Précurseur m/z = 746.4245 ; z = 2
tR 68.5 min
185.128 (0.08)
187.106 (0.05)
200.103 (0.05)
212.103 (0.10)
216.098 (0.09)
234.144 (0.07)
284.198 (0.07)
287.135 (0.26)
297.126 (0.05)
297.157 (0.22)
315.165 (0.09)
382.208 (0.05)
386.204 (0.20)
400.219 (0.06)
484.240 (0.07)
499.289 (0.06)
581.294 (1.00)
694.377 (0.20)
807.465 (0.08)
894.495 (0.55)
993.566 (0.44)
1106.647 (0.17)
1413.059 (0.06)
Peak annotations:
185.13 → AL internal
187.11 → b2
200.10 → QA internal
216.10 → SQ internal
234.14 → y2
284.20 → ALV internal
287.14 → SQA internal
297.16 → b3-18
315.17 → b3
386.20 → b4
400.22 → SQAL internal
484.24 → y4
499.29 → b5
581.29 → y5
694.38 → y6
807.47 → y7
894.50 → y8
993.57 → y9
1106.65 → y10
Proposed peptide: VSQALVSLLPSYSK
Estimated probability: 99%
Mods: none | Chemical formula: C68H114N16O21 | Matched intensity: 93% | Precursor neutral mass: 1490.834 Da | Residues whose order the peaks leave open: V1-S2, S11-Y12, S13-K14

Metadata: The sample: organism: Medusavirus; material: purified virus particles; extract: whole virion proteins, tryptic digest; genome: AP018495. The digestion used trypsin. For these measurements the instrument was Q Exactive Plus.